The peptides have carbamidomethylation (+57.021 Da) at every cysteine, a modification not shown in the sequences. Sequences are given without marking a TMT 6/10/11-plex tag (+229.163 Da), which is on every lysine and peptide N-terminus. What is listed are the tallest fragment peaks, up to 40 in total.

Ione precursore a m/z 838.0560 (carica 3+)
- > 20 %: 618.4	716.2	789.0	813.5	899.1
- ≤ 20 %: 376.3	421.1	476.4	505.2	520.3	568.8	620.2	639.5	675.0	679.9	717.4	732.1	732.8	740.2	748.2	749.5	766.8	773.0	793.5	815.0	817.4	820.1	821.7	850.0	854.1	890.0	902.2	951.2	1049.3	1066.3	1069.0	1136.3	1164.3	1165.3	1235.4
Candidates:
#1 NDQEPPPEVLDFS[+79.9663]DDEK | 99%
Mods: phosphorylation on S13
Formula: C100[13C]8H165N22[15N]2O42P
Bonds covered: 10 of 16
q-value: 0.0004
Source protein: H/ACA ribonucleoprotein complex non-core subunit NAF1 (Naf1, Q3UMQ8)
Species: Mus musculus
Neutral mass: 2511.146 Da
Order taken from the database: N1-E4, P6-E8, S13-D14
Annotation: 376.3 y(1), 476.4 y(6)-H3PO4++, 505.2 y(2), 568.8 b(8)++, 618.4 b(9)++, 620.2 y(3), 639.5 y(8)++ or y(9)-H3PO4++, 675.0 b(10)++, 679.9 y(9)-H2O++, 716.2 b(4), 717.4 b(4) isotope, 813.5 b(5), 850.0 y(13)-H3PO4++ or y(12)++, 899.1 y(13)++, 902.2 y(5), 951.2 y(6)-H3PO4, 1049.3 y(6), 1066.3 y(7)-H3PO4, 1069.0 b(16)++, 1136.3 b(8), 1164.3 y(7), 1165.3 y(7) isotope, 1235.4 b(9)

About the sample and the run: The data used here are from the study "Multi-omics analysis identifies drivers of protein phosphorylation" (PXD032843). The sample analysed here came from Mus musculus. Experimental condition: strain: Collaborative Cross strains (mixed in multiplex); material: liver; treatment: fasted 6 hours; extract: Fe-NTA phosphopeptide enrichment; multiplexed samples: male and female mice of 58 Collaborative Cross strains plus pooled reference. The sample was digested using trypsin. Fragmentation mode: CID. Fragments were measured at unit resolution, so match them within 0.5 m/z.